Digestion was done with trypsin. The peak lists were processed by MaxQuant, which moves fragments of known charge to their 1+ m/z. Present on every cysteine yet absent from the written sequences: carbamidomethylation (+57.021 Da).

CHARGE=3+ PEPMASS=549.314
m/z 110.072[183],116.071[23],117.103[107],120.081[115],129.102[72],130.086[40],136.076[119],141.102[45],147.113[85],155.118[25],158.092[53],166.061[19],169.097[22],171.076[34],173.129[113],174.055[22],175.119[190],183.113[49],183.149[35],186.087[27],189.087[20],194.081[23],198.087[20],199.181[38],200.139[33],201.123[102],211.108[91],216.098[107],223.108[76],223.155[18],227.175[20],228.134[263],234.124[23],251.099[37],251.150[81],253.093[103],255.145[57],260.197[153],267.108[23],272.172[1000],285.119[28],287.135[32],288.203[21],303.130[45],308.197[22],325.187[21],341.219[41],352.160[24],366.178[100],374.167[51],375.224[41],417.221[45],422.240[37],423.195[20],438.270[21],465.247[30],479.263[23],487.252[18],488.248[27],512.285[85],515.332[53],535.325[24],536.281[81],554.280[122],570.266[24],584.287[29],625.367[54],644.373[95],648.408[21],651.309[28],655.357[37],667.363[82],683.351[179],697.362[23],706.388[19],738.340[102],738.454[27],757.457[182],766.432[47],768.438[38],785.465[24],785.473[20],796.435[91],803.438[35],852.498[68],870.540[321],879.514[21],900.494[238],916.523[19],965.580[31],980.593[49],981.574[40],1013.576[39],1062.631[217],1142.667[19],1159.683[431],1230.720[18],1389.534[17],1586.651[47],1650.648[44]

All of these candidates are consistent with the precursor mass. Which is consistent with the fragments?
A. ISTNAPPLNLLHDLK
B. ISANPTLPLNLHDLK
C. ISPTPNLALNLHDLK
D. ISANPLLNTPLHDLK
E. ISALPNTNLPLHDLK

Choose A, ISTNAPPLNLLHDLK. Count the b and y ions that match: 13 for A, 8 for B, 7 for C, 6 for D and 6 for E.

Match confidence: confident
Peak labels:
1159.68 → y10
1062.63 → y9
110.07 → immonium H
260.20 → y2
173.13 → a2
201.12 → b2
366.18 → internal LHD
512.29 → y4
147.11 → y1
129.10 → y1-H2O
852.50 → y7
625.37 → y5
374.17 → internal STNA
183.11 → b2-H2O
303.13 → internal STN
375.22 → y3
341.22 → internal LNL
130.09 → y1-NH3
422.24 → internal PPLN
287.14 → internal TNA
965.58 → y8
285.12 → internal STN-H2O
738.45 → y6
535.33 → internal PPLNL
479.26 → internal LLHD
308.20 → internal PPL
325.19 → internal PLN
648.41 → internal PPLNLL
438.27 → internal PLNL
1142.67 → y10-NH3
487.25 → b5
1230.72 → y11